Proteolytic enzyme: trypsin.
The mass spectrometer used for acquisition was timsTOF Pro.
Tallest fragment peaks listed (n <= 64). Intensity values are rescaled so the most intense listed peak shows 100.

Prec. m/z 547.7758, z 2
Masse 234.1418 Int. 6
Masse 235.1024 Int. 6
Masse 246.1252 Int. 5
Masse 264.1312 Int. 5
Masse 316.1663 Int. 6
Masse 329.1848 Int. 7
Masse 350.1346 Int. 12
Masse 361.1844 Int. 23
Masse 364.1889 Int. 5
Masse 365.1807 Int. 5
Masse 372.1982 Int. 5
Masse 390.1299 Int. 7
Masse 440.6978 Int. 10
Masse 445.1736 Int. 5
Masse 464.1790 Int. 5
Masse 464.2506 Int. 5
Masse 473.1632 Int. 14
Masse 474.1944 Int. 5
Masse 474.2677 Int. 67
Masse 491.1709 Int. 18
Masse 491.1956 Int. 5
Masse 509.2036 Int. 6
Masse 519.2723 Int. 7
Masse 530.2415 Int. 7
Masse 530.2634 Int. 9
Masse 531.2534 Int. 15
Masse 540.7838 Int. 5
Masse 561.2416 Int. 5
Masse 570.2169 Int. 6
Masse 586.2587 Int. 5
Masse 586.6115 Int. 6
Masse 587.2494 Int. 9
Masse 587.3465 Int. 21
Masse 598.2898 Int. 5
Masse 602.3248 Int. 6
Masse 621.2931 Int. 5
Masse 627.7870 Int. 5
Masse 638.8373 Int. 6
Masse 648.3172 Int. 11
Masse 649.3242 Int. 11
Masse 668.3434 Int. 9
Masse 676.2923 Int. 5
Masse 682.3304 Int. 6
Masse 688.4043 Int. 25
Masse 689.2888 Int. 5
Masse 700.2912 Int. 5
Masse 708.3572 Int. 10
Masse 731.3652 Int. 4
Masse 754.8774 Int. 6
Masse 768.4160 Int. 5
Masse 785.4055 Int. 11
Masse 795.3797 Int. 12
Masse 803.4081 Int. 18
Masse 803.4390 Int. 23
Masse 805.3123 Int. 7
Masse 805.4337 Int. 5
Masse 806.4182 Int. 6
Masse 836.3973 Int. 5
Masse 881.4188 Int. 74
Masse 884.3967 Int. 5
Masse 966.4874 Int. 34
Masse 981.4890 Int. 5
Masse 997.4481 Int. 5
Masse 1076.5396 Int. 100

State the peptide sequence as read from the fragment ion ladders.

Converting the precursor at m/z 547.7758 (2+) to neutral mass gives 1093.537 Da.

Stepping through the y ions from the C-terminus, beginning from water plus a proton (19.018):
y 361.1844: +342.1666 = a gap that fits R + W (order open)
y 474.2677: +113.0833 = L/I
y 587.3465: +113.0788 = L/I
y 688.4043: +101.0578 = T
y 803.4390: +115.0347 = D
y 966.4874: +163.0484 = Y
From the last y ion up to MH+: 128.06 = Q

That gives QYDTLL[342.1666 Da]; these steps do not settle the rest. Mass does not tell L from I, so L stands for either.

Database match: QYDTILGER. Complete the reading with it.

342.1666: GER, 342.165 by calculation
The whole peptide comes to 1093.540 Da, against 1093.537 measured.

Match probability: 99%
Explained peaks:
m/z 264.1312: a2
m/z 361.1844: y3
m/z 390.1299: b3-NH3
m/z 474.2677: y4
m/z 491.1709: b4-NH3
m/z 587.3465: y5
m/z 621.2931: b5
m/z 688.4043: y6
m/z 785.4055: y7-H2O
m/z 803.4390: y7
m/z 966.4874: y8